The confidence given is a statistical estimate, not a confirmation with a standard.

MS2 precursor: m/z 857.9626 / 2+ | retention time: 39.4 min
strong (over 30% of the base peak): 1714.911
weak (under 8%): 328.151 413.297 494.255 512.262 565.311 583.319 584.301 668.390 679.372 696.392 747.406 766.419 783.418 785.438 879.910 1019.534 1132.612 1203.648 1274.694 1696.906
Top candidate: TPELAALSFPLLDEAK (0.90)
Elemental formula: C79H127N17O25
Intensity explained: 92%
Cleavages seen: 7 of 15
Species: Periconia digitata
Neutral mass: 1713.911 Da
Order not fixed by the main ion series: T1-E3, P10-K16
Explained peaks: 328.151: b3, 494.255: b5-H2O, 512.262: b5, 583.319: b6, 668.390: a7, 696.392: b7, 783.418: b8, 785.438: y7, 1019.534: y9, 1132.612: y10, 1203.648: y11, 1274.694: y12, 1714.911: precursor

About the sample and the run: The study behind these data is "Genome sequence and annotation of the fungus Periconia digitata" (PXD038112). Species of origin: Periconia digitata. The sample: strain: Y3 (CNCM I-4278); material: mycelium. Digested with trypsin. MS used: timsTOF Pro.